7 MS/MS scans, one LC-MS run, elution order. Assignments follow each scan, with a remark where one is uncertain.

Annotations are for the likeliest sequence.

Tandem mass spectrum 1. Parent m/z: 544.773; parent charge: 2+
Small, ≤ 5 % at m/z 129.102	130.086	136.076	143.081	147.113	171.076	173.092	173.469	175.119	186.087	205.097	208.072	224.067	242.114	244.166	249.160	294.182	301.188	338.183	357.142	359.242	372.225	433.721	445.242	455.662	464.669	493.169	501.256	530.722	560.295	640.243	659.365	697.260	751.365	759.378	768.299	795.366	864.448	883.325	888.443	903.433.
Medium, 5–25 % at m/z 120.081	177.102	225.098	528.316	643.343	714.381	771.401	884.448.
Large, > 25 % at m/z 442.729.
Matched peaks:
mz,ion
120.081,F immonium
129.102,y1-H2O
130.086,y1-NH3
147.113,y1
225.098,b2
294.182,y2
338.183,b3
501.256,y8(2+)
751.365,y6
795.366,b7
864.448,y7
Top candidate: SHLDNIDFK
Conf.: very likely, 90%
PTMs: none; Elemental formula: C48H73N13O16; Calculated monoisotopic mass: 1087.5298 Da; Intensity explained: 13%; Cleavages seen: 5 of 8; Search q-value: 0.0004; Observed mass: 1087.531 Da; Order not fixed by the main ion series: D4-D7

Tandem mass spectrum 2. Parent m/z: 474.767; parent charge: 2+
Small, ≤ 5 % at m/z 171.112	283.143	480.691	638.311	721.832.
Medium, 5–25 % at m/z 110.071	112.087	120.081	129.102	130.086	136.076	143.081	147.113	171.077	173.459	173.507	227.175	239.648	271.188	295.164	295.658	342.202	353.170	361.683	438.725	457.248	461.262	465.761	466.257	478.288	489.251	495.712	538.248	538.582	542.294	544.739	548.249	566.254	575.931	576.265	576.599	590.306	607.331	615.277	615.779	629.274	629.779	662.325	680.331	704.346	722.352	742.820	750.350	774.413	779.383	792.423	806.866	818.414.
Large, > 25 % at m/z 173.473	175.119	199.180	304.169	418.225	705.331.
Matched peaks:
mz,ion
112.087,R-NH3 immonium
120.081,F immonium
175.119,y1
199.180,a2
227.175,b2
295.164,y4-H2O(2+)
295.658,y4-NH3(2+)
304.169,y4(2+)
342.202,b3
353.170,y5-NH3(2+)
361.683,y5(2+)
418.225,y6(2+)
461.262,y3-NH3
465.761,precursor-H2O(2+)
466.257,precursor-NH3(2+)
478.288,y3
548.249,int DEFR
590.306,y4-NH3
607.331,y4
704.346,y5-H2O
705.331,y5-NH3
722.352,y5
774.413,b6
818.414,y6-NH3
Top candidate: LLDEFRR
Conf.: near certain, 99%
PTMs: none; Elemental formula: C42H69N13O12; Calculated monoisotopic mass: 947.5189 Da; Intensity explained: 53%; Cleavages seen: 5 of 6; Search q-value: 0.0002; Observed mass: 947.519 Da; Order not fixed by the main ion series: F5-R6

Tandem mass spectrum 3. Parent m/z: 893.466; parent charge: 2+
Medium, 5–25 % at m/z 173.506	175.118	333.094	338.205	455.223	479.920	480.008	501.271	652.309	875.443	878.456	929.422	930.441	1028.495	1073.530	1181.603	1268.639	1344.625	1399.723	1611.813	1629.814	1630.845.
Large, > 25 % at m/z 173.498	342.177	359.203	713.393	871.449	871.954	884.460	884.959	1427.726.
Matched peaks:
mz,ion
175.118,y1
338.205,b3
342.177,y3-NH3
359.203,y3
501.271,b4
713.393,y7
884.460,precursor-H2O(2+)
884.959,precursor-NH3(2+)
1073.530,b9
1181.603,y11-NH3
1268.639,y12-NH3
1399.723,a13
1427.726,b13
1611.813,b15
Top candidate: (-17.03)-QLIYSTNNRPTGVPSR
Conf.: very likely, 90%
PTMs: cyclisation to pyroglutamate on the N-terminus; Elemental formula: C77H124N24O25; Calculated monoisotopic mass: 1784.9169 Da; Intensity explained: 63%; Cleavages seen: 5 of 15; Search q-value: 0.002; Observed mass: 1784.917 Da; Order not fixed by the main ion series: Q1-I3, S5-R9, P10-V13, P14-S15

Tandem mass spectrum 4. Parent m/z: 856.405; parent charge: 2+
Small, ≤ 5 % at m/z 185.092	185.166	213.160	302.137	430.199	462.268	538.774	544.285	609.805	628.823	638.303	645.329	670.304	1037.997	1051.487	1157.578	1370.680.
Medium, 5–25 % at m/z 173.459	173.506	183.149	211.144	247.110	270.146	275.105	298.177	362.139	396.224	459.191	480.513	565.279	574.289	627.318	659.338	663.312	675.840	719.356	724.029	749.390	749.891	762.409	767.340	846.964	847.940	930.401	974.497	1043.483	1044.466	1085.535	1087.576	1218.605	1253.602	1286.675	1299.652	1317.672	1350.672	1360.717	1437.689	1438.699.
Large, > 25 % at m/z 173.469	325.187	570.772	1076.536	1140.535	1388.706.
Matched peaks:
mz,ion
247.110,a2
275.105,b2
298.177,int SPL
362.139,b3
459.191,b4
538.774,y9-CH4SO(2+)
570.772,y9(2+)
627.318,y10(2+)
675.840,y11(2+)
719.356,y12(2+)
767.340,y6
930.401,y7
1043.483,y8
1076.536,y9-CH4SO
1140.535,y9
1286.675,y11-CH4SO
1350.672,y11
Top candidate: IC(+58.01)SPLPLYEM(+15.99)QTSR
Conf.: near certain, 99%
PTMs: carboxymethylation on C2 and oxidation on M10; Elemental formula: C73H118N18O25S2; Calculated monoisotopic mass: 1710.7957 Da; Intensity explained: 37%; Cleavages seen: 7 of 13; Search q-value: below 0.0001; Observed mass: 1710.795 Da; Order not fixed by the main ion series: I1-C2, E9-R14

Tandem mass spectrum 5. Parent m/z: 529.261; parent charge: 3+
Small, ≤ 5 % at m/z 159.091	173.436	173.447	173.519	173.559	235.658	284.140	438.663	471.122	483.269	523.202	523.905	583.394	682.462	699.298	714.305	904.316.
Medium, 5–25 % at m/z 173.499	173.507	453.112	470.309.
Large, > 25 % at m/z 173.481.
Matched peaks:
mz,ion
159.091,W immonium
235.658,y4(2+)
470.309,y4
583.394,y5
682.462,y6
904.316,b7
Top candidate: TDDC(+58.01)QPWVLPVVR
Conf.: very likely, 90%
PTMs: carboxymethylation on C4; Elemental formula: C70H108N18O22S; Calculated monoisotopic mass: 1584.7606 Da; Intensity explained: 12%; Cleavages seen: 3 of 12; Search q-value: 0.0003; Observed mass: 1584.761 Da; Order not fixed by the main ion series: T1-W7, P10-R13

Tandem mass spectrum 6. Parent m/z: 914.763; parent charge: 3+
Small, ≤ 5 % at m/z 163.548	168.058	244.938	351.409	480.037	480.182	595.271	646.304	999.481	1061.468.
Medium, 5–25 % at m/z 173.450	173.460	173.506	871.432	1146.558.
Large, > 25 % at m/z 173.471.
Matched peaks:
mz,ion
646.304,y6
871.432,y8
999.481,y9
1146.558,y10
Top candidate: MFTSGIDLVDMASDIFQPQGEDVAR
Conf.: toss-up, 60%
Observed mass: 2741.267 Da

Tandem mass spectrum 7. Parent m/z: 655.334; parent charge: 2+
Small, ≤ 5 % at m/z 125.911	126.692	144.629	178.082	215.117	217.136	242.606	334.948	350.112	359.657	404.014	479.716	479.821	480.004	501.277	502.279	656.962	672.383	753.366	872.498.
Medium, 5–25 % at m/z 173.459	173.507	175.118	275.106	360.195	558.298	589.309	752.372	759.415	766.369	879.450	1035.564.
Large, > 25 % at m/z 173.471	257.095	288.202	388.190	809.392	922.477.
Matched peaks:
mz,ion
175.118,y1
257.095,b2-H2O
275.106,b2
288.202,y2
360.195,a3
388.190,b3
501.277,b4
558.298,b5
589.309,y4
752.372,y5
809.392,y6
922.477,y7
1035.564,y8
Top candidate: (+42.01)-TMILGYWDIR
Conf.: near certain, 99%
PTMs: acetylation on the N-terminus; Elemental formula: C61H92N14O16S; Calculated monoisotopic mass: 1308.6536 Da; Intensity explained: 58%; Cleavages seen: 7 of 9; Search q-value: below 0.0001; Observed mass: 1308.653 Da; Order not fixed by the main ion series: T1-M2, W7-D8

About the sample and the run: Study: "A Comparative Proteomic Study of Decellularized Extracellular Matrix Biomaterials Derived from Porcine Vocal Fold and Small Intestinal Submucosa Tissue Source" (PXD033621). This one is from Sus scrofa. Sample conditions: material: vocal fold; treatment: native (not decellularized). The proteins had been digested by trypsin. MS/MS acquired on Orbitrap Fusion.